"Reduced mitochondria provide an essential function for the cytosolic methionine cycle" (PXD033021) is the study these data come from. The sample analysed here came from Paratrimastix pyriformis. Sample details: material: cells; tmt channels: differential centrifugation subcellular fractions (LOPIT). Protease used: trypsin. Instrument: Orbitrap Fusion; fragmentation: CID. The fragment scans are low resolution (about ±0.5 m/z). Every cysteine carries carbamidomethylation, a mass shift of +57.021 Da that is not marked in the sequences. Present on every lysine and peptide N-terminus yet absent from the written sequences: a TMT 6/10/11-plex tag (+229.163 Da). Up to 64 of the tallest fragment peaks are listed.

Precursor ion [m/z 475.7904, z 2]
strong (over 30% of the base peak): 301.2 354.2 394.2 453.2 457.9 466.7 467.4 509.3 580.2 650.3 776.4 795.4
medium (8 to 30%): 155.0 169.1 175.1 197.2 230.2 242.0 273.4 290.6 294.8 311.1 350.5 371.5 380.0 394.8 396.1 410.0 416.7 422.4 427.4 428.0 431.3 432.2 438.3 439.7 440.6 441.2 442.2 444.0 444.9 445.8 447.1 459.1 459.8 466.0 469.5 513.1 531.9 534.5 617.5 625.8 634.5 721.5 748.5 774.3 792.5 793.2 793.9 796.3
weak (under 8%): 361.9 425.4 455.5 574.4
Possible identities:
- AHAAPVR (98%)
Mods: only the fixed ones
Elemental formula: C39[13C]4H72N13[15N]O10
Error: +0.2 ppm
Intensity explained: 28%
Bond coverage: 5 of 6
Protein match: Flagellar associated protein (PAPYR_4314, A0ABQ8UMR4)
Organism: Paratrimastix pyriformis
Measured neutral mass: 949.566 Da
Explained peaks:
175.1  y(1) +R
442.2  y(4) +APV
650.3  y(6) +HA
301.2  b(1) +A
438.3  b(2) +H
509.3  b(3) +A
580.2  b(4) +A
776.4  b(6) +PV
425.4  y(4)-NH3
466.7  precursor-H2O^2+